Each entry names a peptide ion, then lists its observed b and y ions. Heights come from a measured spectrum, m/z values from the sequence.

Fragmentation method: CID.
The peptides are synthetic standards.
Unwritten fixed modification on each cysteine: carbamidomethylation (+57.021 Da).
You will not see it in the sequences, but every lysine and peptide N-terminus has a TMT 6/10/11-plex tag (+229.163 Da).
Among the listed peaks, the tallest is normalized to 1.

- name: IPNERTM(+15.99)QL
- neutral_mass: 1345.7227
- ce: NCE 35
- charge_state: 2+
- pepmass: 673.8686
343.254 0.75 b1
664.345 0.12 y5
940.541 0.62 b6
1004.483 1.00 y8

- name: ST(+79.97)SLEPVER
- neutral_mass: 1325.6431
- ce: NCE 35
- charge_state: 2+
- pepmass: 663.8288
304.162 0.02 y2
317.202 0.02 b1
498.216 0.20 b2
500.283 0.68 y4
585.248 0.02 b3
629.325 0.14 y5
698.332 0.06 b4
742.409 0.07 y6
827.375 0.48 b5
829.441 1.00 y7
1023.496 0.04 b7
1152.539 0.05 b8

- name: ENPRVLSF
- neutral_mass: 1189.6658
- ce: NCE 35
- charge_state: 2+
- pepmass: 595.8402
253.118 0.26 y2
359.213 0.51 b1
363.708 0.77 b4^2
413.243 0.26 b5^2
465.271 0.06 y4
469.785 0.51 b6^2
473.256 0.94 b2
513.301 1.00 b7^2
570.308 0.06 b3
621.372 0.06 y5
718.425 0.63 y6
726.410 0.06 b4
832.468 0.66 y7
938.562 0.11 b6
1025.594 0.06 b7

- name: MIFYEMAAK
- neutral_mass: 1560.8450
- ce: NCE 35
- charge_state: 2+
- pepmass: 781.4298
361.211 0.89 b1
376.276 0.60 y1
447.313 0.78 y2
474.295 0.65 b2
518.350 0.43 y3
544.786 0.06 y7^2
601.328 0.07 y8^2
621.363 0.74 b3
649.390 0.67 y4
784.427 0.10 b4
913.469 0.65 b5
941.496 0.69 y6
1044.510 0.51 b6
1088.565 1.00 y7
1115.547 0.53 b7
1186.584 0.32 b8
1201.649 0.38 y8

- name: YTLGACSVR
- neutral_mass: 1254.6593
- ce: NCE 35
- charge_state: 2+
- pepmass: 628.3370
274.187 0.04 y2
361.219 0.08 y3
381.700 0.05 y7^2
393.234 0.44 b1
494.281 0.36 b2
521.250 0.10 y4
592.287 0.17 y5
607.365 0.80 b3
649.309 0.48 y6
664.387 0.43 b4
735.424 0.53 b5
762.393 0.46 y7
863.440 1.00 y8
895.455 0.28 b6
982.487 0.44 b7
1081.555 0.33 b8

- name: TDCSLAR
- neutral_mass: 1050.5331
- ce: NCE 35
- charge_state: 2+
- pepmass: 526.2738
175.119 0.16 y1
246.156 0.02 y2
303.655 0.03 y5^2
331.218 0.05 b1
359.240 0.03 y3
361.169 0.01 y6^2
446.272 0.95 y4
606.303 1.00 y5
693.307 0.21 b4
721.330 0.10 y6
806.392 0.37 b5
877.429 0.42 b6

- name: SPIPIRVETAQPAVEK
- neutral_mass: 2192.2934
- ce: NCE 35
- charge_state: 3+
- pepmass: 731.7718
317.202 0.13 b1
376.276 0.18 y1
386.742 0.05 y5^2
447.292 0.06 b6^2
450.771 0.01 y6^2
496.826 0.02 b7^2
505.318 0.17 y2
527.339 0.18 b3
536.814 0.01 y8^2
561.348 0.14 b8^2
601.335 0.04 y9^2
604.387 0.16 y3
611.871 0.04 b9^2
624.392 0.02 b4
647.390 0.09 b10^2
650.869 0.03 y10^2
675.424 0.10 y4
711.419 0.58 b11^2
737.476 0.03 b5
759.946 0.06 b12^2
772.477 0.58 y5
785.462 0.01 y12^2
795.464 0.21 b13^2
833.988 0.21 y13^2
844.998 0.15 b14^2
890.530 0.02 y14^2
893.577 0.01 b6
900.535 0.05 y6
909.520 0.18 b15^2
939.057 1.00 y15^2
971.572 0.02 y7
1072.620 0.07 y8
1121.688 0.01 b8
1201.663 0.01 y9
1222.736 0.01 b9
1293.773 0.04 b10
1300.731 0.02 y10
1421.831 0.08 b11
1589.921 0.01 b13

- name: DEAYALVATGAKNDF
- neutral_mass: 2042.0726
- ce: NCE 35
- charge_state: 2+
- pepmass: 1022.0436
345.197 0.08 b1
474.240 0.16 b2
545.277 0.18 b3
708.340 0.34 b4
752.414 0.10 y4
779.377 0.57 b5
823.451 0.07 y5
824.969 0.17 b12^2
880.473 0.29 y6
881.991 0.16 b13^2
892.461 0.70 b6
939.504 1.00 b14^2
981.520 0.35 y7
991.530 0.56 b7
1052.557 0.62 y8
1062.567 0.26 b8
1151.626 0.41 y9
1163.615 0.12 b9
1220.636 0.03 b10
1264.710 0.26 y10
1291.673 0.05 b11
1335.747 0.23 y11
1498.810 0.12 y12
1569.847 0.10 y13
1648.931 0.01 b12
1698.890 0.06 y14

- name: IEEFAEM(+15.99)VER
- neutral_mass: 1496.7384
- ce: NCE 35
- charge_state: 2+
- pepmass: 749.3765
304.162 0.04 y2
343.254 0.35 b1
375.676 0.01 y6^2
403.230 0.07 y3
472.297 0.52 b2
550.265 0.36 y4
601.339 0.84 b3
679.308 0.05 y5
819.445 0.41 b5
897.413 0.40 y7
948.488 1.00 b6
1026.456 0.26 y8
1095.523 0.24 b7
1155.499 0.36 y9
1194.591 0.13 b8
1323.634 0.37 b9

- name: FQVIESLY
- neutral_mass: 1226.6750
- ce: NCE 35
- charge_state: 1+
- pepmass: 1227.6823
377.239 0.06 b1
505.297 0.36 b2
604.366 0.49 b3
717.450 0.54 b4
846.492 1.00 b5
933.524 0.92 b6
1046.608 0.69 b7